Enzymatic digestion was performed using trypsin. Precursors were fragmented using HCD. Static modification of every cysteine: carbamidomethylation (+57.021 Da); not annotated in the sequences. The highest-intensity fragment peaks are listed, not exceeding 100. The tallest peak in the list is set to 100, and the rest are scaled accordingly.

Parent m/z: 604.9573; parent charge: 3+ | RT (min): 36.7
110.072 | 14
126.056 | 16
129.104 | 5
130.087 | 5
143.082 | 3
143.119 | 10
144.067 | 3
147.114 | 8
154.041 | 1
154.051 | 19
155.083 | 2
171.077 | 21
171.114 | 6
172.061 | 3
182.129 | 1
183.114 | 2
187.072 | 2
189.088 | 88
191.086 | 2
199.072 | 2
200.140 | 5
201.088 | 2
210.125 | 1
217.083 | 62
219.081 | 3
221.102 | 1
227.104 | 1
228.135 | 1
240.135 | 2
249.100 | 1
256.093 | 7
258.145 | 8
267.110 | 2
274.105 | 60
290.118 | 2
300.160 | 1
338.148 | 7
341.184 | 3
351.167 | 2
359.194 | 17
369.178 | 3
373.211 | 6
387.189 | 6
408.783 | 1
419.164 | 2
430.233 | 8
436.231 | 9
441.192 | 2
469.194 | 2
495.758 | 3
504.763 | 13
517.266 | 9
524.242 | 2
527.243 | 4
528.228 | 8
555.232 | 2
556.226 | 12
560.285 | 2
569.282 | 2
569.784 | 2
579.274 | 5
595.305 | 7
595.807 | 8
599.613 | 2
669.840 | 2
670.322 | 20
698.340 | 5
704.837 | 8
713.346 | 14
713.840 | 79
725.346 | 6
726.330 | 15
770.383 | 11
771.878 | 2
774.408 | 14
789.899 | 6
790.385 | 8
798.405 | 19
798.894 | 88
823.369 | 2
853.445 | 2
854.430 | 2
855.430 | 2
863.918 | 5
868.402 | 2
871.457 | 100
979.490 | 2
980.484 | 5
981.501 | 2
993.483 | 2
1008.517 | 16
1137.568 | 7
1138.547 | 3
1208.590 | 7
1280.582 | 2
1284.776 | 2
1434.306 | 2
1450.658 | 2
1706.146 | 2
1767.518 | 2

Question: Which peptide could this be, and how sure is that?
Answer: SEGLSMAQ(deam)HPGLSSGPEK
P(correct): 0.99
Other possibilities: none

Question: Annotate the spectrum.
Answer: 147.114 = y1; 373.211 = y3; 430.233 = y4; 517.266 = y5; 359.194 = y7²⁺; 774.408 = y8; 871.457 = y9; 436.231 = y9²⁺; 1008.517 = y10; 504.763 = y10²⁺; 1137.568 = y11; 569.282 = y11²⁺; 1208.590 = y12; 670.322 = y13²⁺; 713.840 = y14²⁺; 770.383 = y15²⁺; 798.894 = y16²⁺; 217.083 = b2; 274.105 = b3; 387.189 = b4; 129.104 = y1-H2O; 130.087 = y1-NH3; 258.145 = y2-H2O; 853.445 = y9-H2O; 854.430 = y9-NH3; 495.758 = y10-H2O²⁺; 704.837 = y14-H2O²⁺; 790.385 = y16-NH3²⁺; 199.072 = b2-H2O; 256.093 = b3-H2O; 369.178 = b4-H2O; 189.088 = a2; 143.119 = GL-CO internal; 155.083 = PG internal; 171.114 = GL internal; 187.072 = EG internal; 191.086 = SM-CO internal; 201.088 = AQ(deam) internal; 219.081 = SM internal; 227.104 = PE internal; 267.110 = Q(deam)H internal; 290.118 = SMA internal; 300.160 = EGL internal; 338.148 = AQ(deam)H internal; 419.164 = SMAQ(deam) internal; 110.072 = imm. H; 569.784 = y11²⁺ M+1; 855.430 = y9-NH3 M+1

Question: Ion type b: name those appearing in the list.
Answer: b2, b3 and b4.

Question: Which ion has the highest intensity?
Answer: Peak at m/z 871.457, assigned y9: the last 9 residues (PGLSSGPEK), charge 1+.

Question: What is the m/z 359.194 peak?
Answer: For m/z 359.194, the assignment is y7²⁺: the last 7 residues (LSSGPEK), charge 2+.

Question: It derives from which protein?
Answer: rRNA methyltransferase 1, mitochondrial (MRM1, Q6IN84), residues 330 to 347.